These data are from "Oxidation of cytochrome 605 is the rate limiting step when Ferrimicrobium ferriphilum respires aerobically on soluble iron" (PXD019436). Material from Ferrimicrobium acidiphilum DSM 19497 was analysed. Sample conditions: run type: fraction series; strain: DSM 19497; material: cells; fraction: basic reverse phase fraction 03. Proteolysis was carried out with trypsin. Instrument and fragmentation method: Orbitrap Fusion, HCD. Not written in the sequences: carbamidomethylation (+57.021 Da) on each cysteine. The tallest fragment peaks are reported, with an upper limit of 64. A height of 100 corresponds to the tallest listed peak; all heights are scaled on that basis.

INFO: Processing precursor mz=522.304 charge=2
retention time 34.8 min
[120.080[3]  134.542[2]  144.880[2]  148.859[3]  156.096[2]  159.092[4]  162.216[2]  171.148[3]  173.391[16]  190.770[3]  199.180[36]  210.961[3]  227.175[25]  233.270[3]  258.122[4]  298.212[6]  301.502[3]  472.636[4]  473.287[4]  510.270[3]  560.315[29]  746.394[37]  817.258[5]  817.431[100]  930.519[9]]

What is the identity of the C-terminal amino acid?
Arginine [R].

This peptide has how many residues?
Residues: 9.

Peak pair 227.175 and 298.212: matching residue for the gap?
A difference of 71.037 is observed; it matches alanine (A), residue mass 71.037.

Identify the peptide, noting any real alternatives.
LLAWSQGIR [99%]

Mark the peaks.
159.092 imm W, 199.180 a2, 227.175 b2, 258.122 internal AW, 298.212 b3, 473.287 y4, 560.315 y5, 746.394 y6, 817.431 y7, 930.519 y8

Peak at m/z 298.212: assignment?
m/z 298.212 = b3; the first 3 residues (LLA), charge 1+.